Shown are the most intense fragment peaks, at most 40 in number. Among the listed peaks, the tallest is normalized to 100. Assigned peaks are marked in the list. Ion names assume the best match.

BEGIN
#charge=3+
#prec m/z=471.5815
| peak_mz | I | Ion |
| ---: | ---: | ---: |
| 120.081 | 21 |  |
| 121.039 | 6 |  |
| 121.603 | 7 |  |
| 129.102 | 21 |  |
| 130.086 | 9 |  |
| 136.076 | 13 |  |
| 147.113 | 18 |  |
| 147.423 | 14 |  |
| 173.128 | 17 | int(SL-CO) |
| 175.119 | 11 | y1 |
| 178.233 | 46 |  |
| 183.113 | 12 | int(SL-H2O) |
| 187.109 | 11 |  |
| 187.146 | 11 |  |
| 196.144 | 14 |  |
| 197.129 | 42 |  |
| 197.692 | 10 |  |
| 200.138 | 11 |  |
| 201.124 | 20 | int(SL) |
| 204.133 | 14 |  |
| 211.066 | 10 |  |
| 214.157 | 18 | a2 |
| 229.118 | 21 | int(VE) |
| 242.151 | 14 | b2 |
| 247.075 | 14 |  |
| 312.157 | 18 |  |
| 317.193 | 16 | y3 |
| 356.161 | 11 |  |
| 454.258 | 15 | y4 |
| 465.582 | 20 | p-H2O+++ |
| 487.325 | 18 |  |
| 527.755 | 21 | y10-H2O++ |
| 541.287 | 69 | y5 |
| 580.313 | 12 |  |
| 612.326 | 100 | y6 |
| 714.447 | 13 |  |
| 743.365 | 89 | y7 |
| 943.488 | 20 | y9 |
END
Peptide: QLVESLMASHAAR (0.99)
PTMs: none
Precursor mass error: -1.1 ppm
Explained intensity: 56%
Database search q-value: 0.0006
Taxon: Trichoplusia ni
Order taken from the database: Q1-L2, V3-E4, S5-L6

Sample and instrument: Organisms in this study: Spodoptera frugiperda and Trichoplusia ni. Experimental condition: strain: High Five; material: cells; extract: tryptic peptides, high pH reversed-phase prefractionated; method: MaxQuant Andromeda peak list, HCD FTMS. The digesting enzyme was trypsin. Charge deconvolution was applied to those fragments whose charge was readable.